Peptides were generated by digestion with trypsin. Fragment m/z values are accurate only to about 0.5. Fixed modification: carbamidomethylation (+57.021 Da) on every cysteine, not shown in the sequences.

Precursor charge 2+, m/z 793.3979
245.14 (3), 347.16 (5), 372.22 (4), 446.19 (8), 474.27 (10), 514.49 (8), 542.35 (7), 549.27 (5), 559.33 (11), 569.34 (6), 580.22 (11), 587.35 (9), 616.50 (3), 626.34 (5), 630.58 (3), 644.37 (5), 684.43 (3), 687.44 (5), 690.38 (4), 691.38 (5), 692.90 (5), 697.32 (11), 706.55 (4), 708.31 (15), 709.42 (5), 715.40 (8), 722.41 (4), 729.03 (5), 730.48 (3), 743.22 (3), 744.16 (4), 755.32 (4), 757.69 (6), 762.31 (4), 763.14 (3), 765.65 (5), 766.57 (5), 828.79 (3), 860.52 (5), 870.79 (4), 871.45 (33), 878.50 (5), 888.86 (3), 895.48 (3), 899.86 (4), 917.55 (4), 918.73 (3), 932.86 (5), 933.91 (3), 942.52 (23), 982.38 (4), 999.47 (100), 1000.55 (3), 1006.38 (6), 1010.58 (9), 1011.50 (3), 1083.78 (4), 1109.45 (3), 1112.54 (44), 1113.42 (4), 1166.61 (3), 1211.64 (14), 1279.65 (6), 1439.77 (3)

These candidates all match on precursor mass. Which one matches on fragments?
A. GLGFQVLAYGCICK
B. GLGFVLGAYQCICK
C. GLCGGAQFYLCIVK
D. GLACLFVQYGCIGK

B - GLGFVLGAYQCICK. A count of matched b and y ions gives 11 for A, 16 for B, 4 for C and 4 for D.

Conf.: 99%
Ion assignments: {"999.47": "y8", "1112.54": "y9", "871.45": "y6", "942.52": "y7", "708.31": "y5", "1211.64": "y10", "580.22": "y4", "697.32": "b8-H2O", "559.33": "a6", "474.27": "b5", "587.35": "b6", "446.19": "a5", "715.40": "b8", "1279.65": "b12", "569.34": "b6-H2O", "709.42": "y5 iso1", "860.52": "b9-H2O", "878.50": "b9", "687.44": "a8", "626.34": "b7-H2O", "691.38": "y5-NH3", "347.16": "a4", "644.37": "b7", "690.38": "y5-H2O", "1113.42": "y9 iso1", "982.38": "y8-NH3", "1439.77": "b13", "1166.61": "b11", "1000.55": "y8 iso1"}